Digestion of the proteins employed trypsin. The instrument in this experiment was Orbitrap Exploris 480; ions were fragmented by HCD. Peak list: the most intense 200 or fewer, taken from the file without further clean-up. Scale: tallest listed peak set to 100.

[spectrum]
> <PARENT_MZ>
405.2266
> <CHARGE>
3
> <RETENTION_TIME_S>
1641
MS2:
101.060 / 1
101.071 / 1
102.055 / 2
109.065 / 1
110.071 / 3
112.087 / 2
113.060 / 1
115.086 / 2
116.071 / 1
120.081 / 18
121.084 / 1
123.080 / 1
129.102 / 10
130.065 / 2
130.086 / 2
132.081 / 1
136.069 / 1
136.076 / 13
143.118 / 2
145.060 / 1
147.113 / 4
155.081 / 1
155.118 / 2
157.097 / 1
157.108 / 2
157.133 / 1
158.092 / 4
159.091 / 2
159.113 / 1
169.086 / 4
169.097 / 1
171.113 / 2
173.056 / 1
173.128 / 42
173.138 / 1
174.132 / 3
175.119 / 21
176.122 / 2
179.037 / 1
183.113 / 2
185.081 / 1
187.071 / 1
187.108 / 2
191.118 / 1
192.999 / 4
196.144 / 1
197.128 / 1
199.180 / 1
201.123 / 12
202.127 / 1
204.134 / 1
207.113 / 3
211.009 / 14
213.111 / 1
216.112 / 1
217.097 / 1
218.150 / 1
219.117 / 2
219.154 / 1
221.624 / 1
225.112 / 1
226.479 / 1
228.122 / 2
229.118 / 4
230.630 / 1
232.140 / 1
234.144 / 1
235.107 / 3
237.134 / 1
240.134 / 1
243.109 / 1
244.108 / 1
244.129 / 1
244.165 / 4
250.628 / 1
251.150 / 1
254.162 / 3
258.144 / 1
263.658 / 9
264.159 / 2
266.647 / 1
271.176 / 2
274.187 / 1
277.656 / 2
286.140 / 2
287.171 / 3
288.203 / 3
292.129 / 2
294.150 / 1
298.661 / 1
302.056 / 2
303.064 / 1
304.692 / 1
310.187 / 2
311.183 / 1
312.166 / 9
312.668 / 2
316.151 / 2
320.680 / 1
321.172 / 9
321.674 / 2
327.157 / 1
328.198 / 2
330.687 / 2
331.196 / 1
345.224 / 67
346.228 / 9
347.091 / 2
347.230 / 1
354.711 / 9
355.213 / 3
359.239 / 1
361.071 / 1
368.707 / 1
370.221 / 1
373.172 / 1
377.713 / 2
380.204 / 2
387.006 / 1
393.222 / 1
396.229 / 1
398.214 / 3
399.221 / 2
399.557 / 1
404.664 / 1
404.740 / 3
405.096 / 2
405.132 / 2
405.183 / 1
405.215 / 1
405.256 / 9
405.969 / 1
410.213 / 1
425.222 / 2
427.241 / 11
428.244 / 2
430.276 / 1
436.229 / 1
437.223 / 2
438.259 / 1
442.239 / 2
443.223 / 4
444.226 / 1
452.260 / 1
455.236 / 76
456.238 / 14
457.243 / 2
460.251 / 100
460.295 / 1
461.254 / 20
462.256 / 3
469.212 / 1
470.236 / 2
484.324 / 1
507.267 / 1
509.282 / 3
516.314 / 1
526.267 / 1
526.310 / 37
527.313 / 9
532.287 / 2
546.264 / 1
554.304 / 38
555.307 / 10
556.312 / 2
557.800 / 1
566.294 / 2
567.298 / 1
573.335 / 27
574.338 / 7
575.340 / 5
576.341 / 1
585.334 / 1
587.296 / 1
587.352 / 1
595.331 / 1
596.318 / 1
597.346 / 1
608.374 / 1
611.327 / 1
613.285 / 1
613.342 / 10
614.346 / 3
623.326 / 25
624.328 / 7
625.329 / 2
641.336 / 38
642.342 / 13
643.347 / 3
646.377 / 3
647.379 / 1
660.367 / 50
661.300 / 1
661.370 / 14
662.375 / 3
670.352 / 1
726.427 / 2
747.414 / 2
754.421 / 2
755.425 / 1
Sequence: RPGSGVSLDGLR, confident
Mods: none; Molecular formula: C50H88N18O17; Monoisotopic mass: 1212.6575 Da; Matched intensity: 78%; Bond coverage: 10 of 11; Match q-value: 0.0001; Protein: Phosphoenolpyruvate carboxylase (ppc, D6B2N8); Taxon: Streptomyces albidoflavus; Neutral mass: 1212.658 Da; Order taken from the database: R1-P2
Assignments: 112.087 is imm(R-NH3), 129.102 is internal GV-CO, 143.118 is internal GL-CO, 145.060 is internal GS, 155.081 is internal PG, 157.097 is internal GV, 157.108 is y1-H2O+, 158.092 is y1-NH3+, 159.113 is internal VS-CO, 169.097 is internal VS-H2O, 171.113 is internal GL, 173.056 is internal DG, 173.128 is internal SL-CO, 174.132 is internal SL-CO iso1, 175.119 is y1+, 176.122 is y1+ iso1, 183.113 is internal SL-H2O, 187.108 is internal VS, 201.123 is internal SL, 202.127 is internal SL iso1, 219.117 is b5-H2O++, 221.624 is y4-H2O++, 228.122 is b5++, 229.118 is internal LD, 230.630 is y4++, 237.134 is b2-NH3+, 244.129 is internal SGV, 254.162 is b2+, 271.176 is y2-NH3+, 277.656 is b6++, 286.140 is internal LDG, 287.171 is y5++, 288.203 is y2+, 311.183 is b3+, 312.166 is b7-H2O++, 312.668 is b7-H2O++ iso1, 316.151 is internal SLD, 321.172 is b7++, 321.674 is b7++ iso1, 328.198 is y3-NH3+, 330.687 is y6++, 345.224 is y3+, 346.228 is y3+ iso1, 347.230 is y3+ iso2, 368.707 is b8-H2O++, 370.221 is a4+, 373.172 is internal SLDG, 377.713 is b8++, 380.204 is b4-H2O+, 398.214 is b4+, 399.221 is internal LDGL, 427.241 is a5+, 428.244 is a5+ iso1, 437.223 is b5-H2O+, 442.239 is y4-H2O+, 443.223 is y4-NH3+, 444.226 is y4-NH3+ iso1, 455.236 is b5+, 456.238 is b5+ iso1, 457.243 is b5+ iso2, 460.251 is y4+, 461.254 is y4+ iso1, 462.256 is y4+ iso2, 526.310 is a6+, 527.313 is a6+ iso1, 554.304 is b6+, 555.307 is b6+ iso1, 556.312 is b6+ iso2, 573.335 is y5+, 574.338 is y5+ iso1, 575.340 is y5+ iso2, 576.341 is y5+ iso3, 613.342 is a7+, 614.346 is a7+ iso1, 623.326 is b7-H2O+, 624.328 is b7-H2O+ iso1, 625.329 is b7-H2O+ iso2, 641.336 is b7+, 642.342 is b7+ iso1, 643.347 is b7+ iso2, 660.367 is y6+, 661.370 is y6+ iso1, 662.375 is y6+ iso2, 726.427 is a8+, 754.421 is b8+, 755.425 is b8+ iso1